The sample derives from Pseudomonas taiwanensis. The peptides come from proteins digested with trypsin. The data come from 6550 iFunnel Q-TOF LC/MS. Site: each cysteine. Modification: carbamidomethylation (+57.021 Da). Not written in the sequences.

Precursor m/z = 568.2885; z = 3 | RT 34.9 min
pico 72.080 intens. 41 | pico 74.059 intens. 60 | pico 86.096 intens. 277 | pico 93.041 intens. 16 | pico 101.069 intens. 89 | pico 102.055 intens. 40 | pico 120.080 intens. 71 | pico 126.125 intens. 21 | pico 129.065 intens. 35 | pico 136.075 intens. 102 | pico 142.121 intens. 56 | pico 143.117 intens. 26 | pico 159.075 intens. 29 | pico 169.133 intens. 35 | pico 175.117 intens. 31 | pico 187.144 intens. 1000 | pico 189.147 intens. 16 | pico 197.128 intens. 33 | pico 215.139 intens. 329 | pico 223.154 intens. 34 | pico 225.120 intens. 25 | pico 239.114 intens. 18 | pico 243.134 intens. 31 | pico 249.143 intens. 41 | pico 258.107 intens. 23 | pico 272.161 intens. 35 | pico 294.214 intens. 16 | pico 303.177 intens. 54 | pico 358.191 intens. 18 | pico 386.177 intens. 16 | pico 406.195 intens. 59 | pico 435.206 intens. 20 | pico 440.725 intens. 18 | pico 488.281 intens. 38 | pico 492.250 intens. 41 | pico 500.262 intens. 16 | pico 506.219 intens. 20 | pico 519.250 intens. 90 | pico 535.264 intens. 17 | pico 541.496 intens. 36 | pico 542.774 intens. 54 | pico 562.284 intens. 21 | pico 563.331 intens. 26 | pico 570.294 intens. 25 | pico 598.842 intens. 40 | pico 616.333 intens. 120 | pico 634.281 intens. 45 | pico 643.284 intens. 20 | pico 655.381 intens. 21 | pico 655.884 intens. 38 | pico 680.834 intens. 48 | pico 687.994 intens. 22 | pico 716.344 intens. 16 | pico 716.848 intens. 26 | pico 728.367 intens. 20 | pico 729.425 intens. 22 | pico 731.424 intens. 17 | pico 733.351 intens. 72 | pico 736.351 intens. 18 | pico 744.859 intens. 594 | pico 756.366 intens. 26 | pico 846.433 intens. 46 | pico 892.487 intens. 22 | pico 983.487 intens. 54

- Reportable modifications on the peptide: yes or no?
  No, nothing to report.

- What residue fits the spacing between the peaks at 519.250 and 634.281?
  Measured gap 115.031 versus residue mass 115.027: a match to aspartate (D).

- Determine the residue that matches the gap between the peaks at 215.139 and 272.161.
  The difference is 57.022, which corresponds to glycine (G), residue mass 57.021.

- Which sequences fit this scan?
  TIGAEFTHIVDSEQR
ID confidence: probable

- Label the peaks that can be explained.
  [(175.117, "y1"), (303.177, "y2"), (519.250, "y4"), (634.281, "y5"), (733.351, "y6"), (846.433, "y7"), (983.487, "y8"), (492.250, "y8++"), (542.774, "y9++"), (680.834, "y11++"), (716.344, "y12++"), (744.859, "y13++"), (215.139, "b2"), (272.161, "b3"), (736.351, "y13-NH3++"), (197.128, "b2-H2O"), (756.366, "b14-NH3++"), (74.059, "a1"), (187.144, "a2"), (562.284, "parent-H2O+++"), (129.065, "internal GA"), (239.114, "internal TH"), (258.107, "internal EQ"), (72.080, "imm. V"), (86.096, "imm. L/I"), (102.055, "imm. E"), (120.080, "imm. F"), (716.848, "y12++ isotope")]
Probably co-isolated: ELYLGAVVDR (2+), giving b2 243.134, b3 406.195, y4 488.281, y7 729.425, y8 892.487